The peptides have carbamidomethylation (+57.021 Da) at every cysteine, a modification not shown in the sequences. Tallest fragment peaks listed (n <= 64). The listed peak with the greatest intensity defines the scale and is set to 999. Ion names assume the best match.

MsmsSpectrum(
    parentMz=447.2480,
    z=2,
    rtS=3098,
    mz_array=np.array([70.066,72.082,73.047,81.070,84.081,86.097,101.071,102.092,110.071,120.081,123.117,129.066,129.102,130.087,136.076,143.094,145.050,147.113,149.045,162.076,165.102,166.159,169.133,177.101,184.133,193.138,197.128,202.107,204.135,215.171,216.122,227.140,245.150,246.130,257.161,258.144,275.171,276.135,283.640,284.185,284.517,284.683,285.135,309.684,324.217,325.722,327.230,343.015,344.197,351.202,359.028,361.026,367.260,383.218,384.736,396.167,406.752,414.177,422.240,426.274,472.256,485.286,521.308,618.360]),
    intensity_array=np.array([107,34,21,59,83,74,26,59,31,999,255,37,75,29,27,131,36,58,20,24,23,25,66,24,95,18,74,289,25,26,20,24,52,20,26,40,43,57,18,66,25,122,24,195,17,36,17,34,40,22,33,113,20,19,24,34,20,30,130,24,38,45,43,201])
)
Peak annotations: 147.113 y1 +K, 275.171 y2 +Q, 422.240 y3 +F, 521.308 y4 +V, 618.360 y5 +P, 309.684 y5²⁺, 383.218 y6²⁺ +F, 129.066 b2 +AG, 276.135 b3 +F, 472.256 b5 +PV, 129.102 y1-H2O, 130.087 y1-NH3, 257.161 y2-H2O, 258.144 y2-NH3, 101.071 a2, 169.133 internal PV-CO, 197.128 internal PV, 344.197 internal FPV, 70.066 Imm-P, 72.082 Imm-V, 84.081 Imm-K-NH3, 120.081 Imm-F
Best candidate: AGFPVFQK
How sure: 0.99
Mods: none
Formula: C44H64N10O10
Theoretical neutral mass: 892.4807 Da
Bonds covered: 6 of 7
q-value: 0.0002
Protein's organism: Ectocarpus siliculosus
Precursor neutral mass: 892.481 Da
Residues whose order the peaks leave open: A1-G2

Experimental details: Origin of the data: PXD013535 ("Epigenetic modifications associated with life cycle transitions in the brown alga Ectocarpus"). Derived from Ectocarpus siliculosus. Sample conditions: strain: Ec32; material: histones from isolated nuclei; extract: acid-extracted histones, SDS-PAGE gel band, protease digest. The peptides result from digestion with trypsin. Data were collected with HCD fragmentation on Q Exactive HF-X.